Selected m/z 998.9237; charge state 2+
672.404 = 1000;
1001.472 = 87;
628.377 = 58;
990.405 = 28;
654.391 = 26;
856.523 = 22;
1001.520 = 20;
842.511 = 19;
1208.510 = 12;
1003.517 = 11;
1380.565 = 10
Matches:
1. STQNETQAFSNM[Oxidation]YAM[Oxidation]NK, probability 0.60
2. other, probability 0.40
Neutral mass: 1995.833 Da
Matched peaks: 990.405 -> y8, 1208.510 -> b11

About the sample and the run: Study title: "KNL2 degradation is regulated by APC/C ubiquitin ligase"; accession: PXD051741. Sample from Arabidopsis thaliana. Sample details: extract: IgG bead affinity purification, in-gel tryptic digest. Digestion of the proteins employed trypsin. Acquisition instrument: maXis.